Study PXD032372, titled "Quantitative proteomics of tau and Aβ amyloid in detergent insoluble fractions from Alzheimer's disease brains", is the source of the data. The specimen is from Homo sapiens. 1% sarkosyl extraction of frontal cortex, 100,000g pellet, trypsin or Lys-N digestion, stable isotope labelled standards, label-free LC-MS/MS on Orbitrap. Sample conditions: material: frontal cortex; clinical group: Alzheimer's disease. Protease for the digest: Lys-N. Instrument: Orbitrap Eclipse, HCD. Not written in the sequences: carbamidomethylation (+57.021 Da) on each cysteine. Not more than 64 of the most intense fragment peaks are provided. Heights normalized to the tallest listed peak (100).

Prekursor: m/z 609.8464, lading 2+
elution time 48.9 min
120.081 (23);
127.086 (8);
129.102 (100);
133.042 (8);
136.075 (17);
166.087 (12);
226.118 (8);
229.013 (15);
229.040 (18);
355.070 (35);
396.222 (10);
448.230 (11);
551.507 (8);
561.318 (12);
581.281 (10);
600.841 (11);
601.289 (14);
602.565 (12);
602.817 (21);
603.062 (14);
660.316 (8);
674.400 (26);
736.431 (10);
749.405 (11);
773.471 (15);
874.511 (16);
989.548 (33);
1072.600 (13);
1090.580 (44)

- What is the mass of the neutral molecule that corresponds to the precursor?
  Take the m/z, subtract 1.00728, multiply what remains by 2, and you get 1217.678 Da.

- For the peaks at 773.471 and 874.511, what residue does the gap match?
  The spacing comes out at 101.040. That corresponds to threonine (T), residue mass 101.048.

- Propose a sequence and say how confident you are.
  KTDTVLILCR
Estimated probability: 99%

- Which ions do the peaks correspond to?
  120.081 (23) n/a;
127.086 (8) n/a;
129.102 (100) n/a;
133.042 (8) imm C(cam);
136.075 (17) n/a;
166.087 (12) n/a;
226.118 (8) n/a;
229.013 (15) n/a;
229.040 (18) n/a;
355.070 (35) n/a;
396.222 (10) n/a;
448.230 (11) y3;
551.507 (8) n/a;
561.318 (12) y4;
581.281 (10) n/a;
600.841 (11) p-H2O++;
601.289 (14) n/a;
602.565 (12) n/a;
602.817 (21) n/a;
603.062 (14) n/a;
660.316 (8) n/a;
674.400 (26) y5;
736.431 (10) n/a;
749.405 (11) n/a;
773.471 (15) y6;
874.511 (16) y7;
989.548 (33) y8;
1072.600 (13) y9-H2O;
1090.580 (44) y9

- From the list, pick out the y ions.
  y3, y4, y5, y6, y7, y8 and y9.

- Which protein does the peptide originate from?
  Calcyclin-binding protein (CACYBP, Q9HB71), residues 146 to 155.